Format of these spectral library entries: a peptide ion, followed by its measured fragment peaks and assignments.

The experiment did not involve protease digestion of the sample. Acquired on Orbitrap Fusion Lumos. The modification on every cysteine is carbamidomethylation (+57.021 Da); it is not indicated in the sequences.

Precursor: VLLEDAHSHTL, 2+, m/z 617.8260
    (104.07,4)
    (110.07,3) imm H
    (129.10,4)
    (157.13,3)
    (185.16,31) a2
    (199.18,4) internal LL-CO
    (213.16,33) b2
    (215.14,3) y2-H2O
    (227.17,3) internal LL
    (233.15,4) y2
    (243.13,5) internal LE
    (326.24,5) b3
    (370.21,3) y3
    (439.23,3) y4-H2O
    (457.24,5) y4
    (487.75,3)
    (496.11,5)
    (514.12,4)
    (570.35,3)
    (576.29,3) y5-H2O
    (594.30,5) y5
    (599.17,3)
    (649.27,3)
    (665.34,8) y6
    (762.35,5) y7-H2O
    (772.34,3)
    (778.41,3) b7
    (780.36,15) y7
    (790.35,4)
    (891.39,32) y8-H2O
    (909.40,46) y8
    (1002.50,3) b9
    (1004.48,25) y9-H2O
    (1022.49,100) y9
    (1049.45,3)
    (1104.94,3)
    (1117.56,9) y10-H2O
    (1135.58,25) y10
    (1216.63,14)
    (1234.64,21) precursor
P(correct): 99%

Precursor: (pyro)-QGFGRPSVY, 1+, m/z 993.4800
    (112.09,5) imm R-NH3
    (115.09,8)
    (120.08,14) imm F
    (157.10,5) internal PS-CO
    (167.08,6) internal PS-H2O
    (172.11,8)
    (185.09,14) internal PS
    (187.11,4) internal SV
    (197.10,12)
    (256.16,7)
    (266.15,19) internal PSV-H2O
    (281.15,11) y2
    (284.16,17) internal PSV
    (288.13,10) a3
    (302.17,5)
    (316.13,19) b3
    (344.17,27)
    (373.15,15) b4
    (447.22,4) y4-H2O
    (465.23,50) y4
    (487.23,5)
    (494.21,4)
    (501.26,27) a5
    (512.22,39) b5-NH3
    (529.25,91) b5
    (604.31,10) y5-NH3
    (609.28,8) b6-NH3
    (678.30,5)
    (685.34,6) a7
    (696.31,4) b7-NH3
    (713.33,9) b7
    (731.35,8)
    (784.41,48) a8
    (812.40,20) b8
    (825.42,4) y7
    (830.41,100)
    (934.43,5)
    (951.46,4)
    (963.47,11)
    (975.47,21) precursor-H2O
P(correct): 99%

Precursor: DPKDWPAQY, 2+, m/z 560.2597
    (101.07,15) imm Q
    (129.10,14)
    (130.07,7)
    (136.08,29) imm Y
    (159.09,9) imm W
    (165.05,15)
    (182.08,42) y1
    (226.15,7) internal PK
    (247.11,13)
    (292.13,40) y2-H2O
    (293.11,49) y2-NH3
    (297.15,16) internal PAQ
    (310.14,18) y2
    (341.18,13) b3
    (438.20,10) b4-H2O
    (456.21,10) b4
    (461.20,11) y4-NH3
    (478.23,15) y4
    (499.26,9)
    (509.27,14)
    (527.26,22) internal PKDW
    (596.32,14)
    (598.30,8)
    (610.28,7)
    (614.29,10) a5
    (624.30,7)
    (642.29,82) b5
    (695.35,27) internal PKDWPA
    (698.38,11)
    (711.34,100) a6
    (739.34,47) b6
    (746.45,12)
    (782.38,26) a7
    (792.37,8) b7-H2O
    (810.38,86) b7
    (811.47,6)
    (823.41,8)
    (827.40,9)
    (907.44,11)
    (938.43,21) b8
P(correct): 99%

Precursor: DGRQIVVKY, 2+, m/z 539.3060
    (129.10,48)
    (136.08,3) imm Y
    (147.11,1)
    (165.05,1)
    (182.08,3) y1
    (228.17,8) internal VK
    (293.15,3) y2-NH3
    (310.18,20) y2
    (329.16,2) b3
    (409.24,4) y3
    (457.21,2) b4
    (508.31,1) y4
    (542.30,8) a5
    (553.27,1) b5-NH3
    (554.34,2)
    (570.30,17) b5
    (625.42,1)
    (641.37,15) a6
    (652.34,1) b6-NH3
    (653.41,5)
    (668.38,2)
    (669.37,59) b6
    (740.44,27) a7
    (751.41,1) b7-NH3
    (768.44,100) b7
    (785.46,4)
    (799.51,1)
    (837.44,2)
    (896.53,11) b8
    (914.54,15)
    (950.53,1)
    (962.58,8) y8
    (1031.60,2)
    (1041.58,2)
    (1059.58,7)
    (1077.60,78) precursor
P(correct): 99%

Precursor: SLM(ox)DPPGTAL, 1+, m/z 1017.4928
    (126.05,8)
    (129.10,15)
    (136.08,7)
    (138.05,20)
    (178.15,7)
    (204.09,13)
    (398.20,7)
    (537.30,11) y6-H2O
    (555.31,100) y6
    (560.24,14) b5
    (670.34,9) y7
    (713.69,7)
    (714.31,8) b7
    (717.16,6)
    (752.45,6)
    (757.39,11)
    (791.65,8)
    (797.35,14) b8-H2O
    (799.39,10)
    (815.36,41) b8
    (817.38,8) y8
    (844.07,8)
    (868.39,9) b9-H2O
    (873.32,7)
    (886.40,29) b9
    (904.22,8)
    (937.00,7)
    (953.50,12) precursor-CH4SO
    (975.26,8)
    (981.47,11)
    (982.46,7)
    (982.58,7)
    (999.49,24) precursor-H2O
    (1008.02,12)
    (1008.53,17)
    (1027.78,7)
    (1030.95,7)
    (1043.09,28)
    (1046.63,8)
    (1077.18,8)
P(correct): 99%

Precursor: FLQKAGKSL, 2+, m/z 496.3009
    (101.07,5) imm Q
    (120.08,30) imm F
    (129.10,16)
    (132.10,4) y1
    (173.13,3)
    (186.12,3) internal GK
    (201.12,3) y2-H2O
    (219.13,12) y2
    (233.16,48) a2
    (235.09,4)
    (239.15,4)
    (240.13,5)
    (242.15,3) internal LQ
    (257.16,6) internal QK
    (261.16,14) b2
    (357.22,11) y7-H2O++
    (385.25,5) internal KAGK
    (389.22,7) b3
    (404.25,5) y4
    (475.29,15) y5
    (488.24,4)
    (513.31,9)
    (583.32,4)
    (588.35,7) b5
    (600.35,3)
    (603.38,30) y6
    (626.40,3)
    (645.37,3) b6
    (713.43,11) y7-H2O
    (714.41,42) y7-NH3
    (730.37,3)
    (731.44,49) y7
    (773.46,13) b7
    (824.48,5)
    (844.52,35) y8
    (860.49,17) b8
    (878.51,17)
    (945.58,3)
    (973.57,7)
    (991.59,100) precursor
P(correct): 99%